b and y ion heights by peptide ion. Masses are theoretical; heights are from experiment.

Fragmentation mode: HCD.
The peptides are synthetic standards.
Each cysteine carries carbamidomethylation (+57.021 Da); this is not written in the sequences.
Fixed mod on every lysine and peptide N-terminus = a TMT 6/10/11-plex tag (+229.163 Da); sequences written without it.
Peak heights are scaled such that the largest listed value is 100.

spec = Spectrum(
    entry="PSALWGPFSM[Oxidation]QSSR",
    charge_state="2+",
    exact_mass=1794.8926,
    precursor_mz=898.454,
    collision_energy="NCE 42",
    ions={175.119: (36, "y1"), 262.151: (16, "y2"), 327.223: (2, "b1"), 349.183: (11, "y3"), 414.255: (59, "b2"), 477.242: (17, "y4"), 485.292: (100, "b3"), 598.376: (72, "b4"), 784.456: (20, "b5"), 841.477: (28, "b6"), 1085.598: (3, "b8"), 1172.630: (2, "b9"), 1319.666: (2, "b10")}
)

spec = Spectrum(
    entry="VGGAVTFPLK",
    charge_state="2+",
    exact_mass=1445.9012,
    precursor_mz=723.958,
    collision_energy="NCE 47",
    ions={329.239: (48, "b1"), 376.276: (83, "y1"), 386.260: (21, "b2"), 443.282: (49, "b3"), 489.360: (15, "y2"), 514.319: (100, "b4"), 586.413: (66, "y3"), 613.387: (50, "b5"), 714.435: (35, "b6"), 733.481: (11, "y4"), 834.529: (9, "y5"), 861.503: (5, "b7"), 1118.677: (3, "y9")}
)

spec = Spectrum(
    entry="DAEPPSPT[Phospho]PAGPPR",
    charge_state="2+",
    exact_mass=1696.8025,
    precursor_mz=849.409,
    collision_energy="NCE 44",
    ions={175.119: (18, "y1"), 272.172: (6, "y2"), 345.197: (93, "b1"), 369.224: (17, "y3"), 416.234: (56, "b2"), 426.246: (19, "y4"), 497.283: (6, "y5"), 545.277: (100, "b3"), 594.336: (77, "y6"), 642.330: (23, "b4"), 826.414: (13, "b6")}
)

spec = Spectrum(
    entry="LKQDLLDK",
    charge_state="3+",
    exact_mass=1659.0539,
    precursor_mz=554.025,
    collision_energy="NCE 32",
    ions={343.254: (4, "b1"), 350.760: (6, "b2++"), 376.276: (21, "y1"), 414.789: (7, "b3++"), 472.302: (100, "b4++"), 491.303: (12, "y2"), 528.845: (15, "b5++"), 585.387: (12, "b6++"), 604.387: (11, "y3"), 642.900: (26, "b7++"), 659.411: (10, "y7++"), 717.471: (36, "y4"), 832.498: (4, "y5"), 943.598: (2, "b4"), 960.556: (2, "y6")}
)

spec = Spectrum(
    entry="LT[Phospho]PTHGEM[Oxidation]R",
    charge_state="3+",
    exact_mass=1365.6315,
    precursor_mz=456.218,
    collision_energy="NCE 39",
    ions={175.119: (72, "y1"), 322.154: (29, "y2"), 323.142: (81, "y5++"), 343.254: (100, "b1"), 373.666: (7, "y6++"), 422.193: (14, "y7++"), 430.217: (6, "b5++"), 451.197: (9, "y3"), 458.728: (16, "b6++"), 508.218: (93, "y4"), 524.268: (34, "b2"), 645.277: (30, "y5"), 746.325: (8, "y6")}
)

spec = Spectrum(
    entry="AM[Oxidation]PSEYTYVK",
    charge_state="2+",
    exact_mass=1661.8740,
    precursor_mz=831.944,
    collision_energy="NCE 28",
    ions={301.207: (83, "b1"), 376.276: (100, "y1"), 448.243: (36, "b2"), 475.344: (43, "y2"), 608.327: (4, "y8++"), 638.407: (41, "y3"), 739.455: (36, "y4"), 761.370: (9, "b5"), 902.518: (32, "y5"), 924.433: (8, "b6"), 1025.481: (8, "b7"), 1031.561: (17, "y6"), 1118.593: (9, "y7"), 1188.544: (6, "b8"), 1215.646: (84, "y8"), 1287.613: (7, "b9")}
)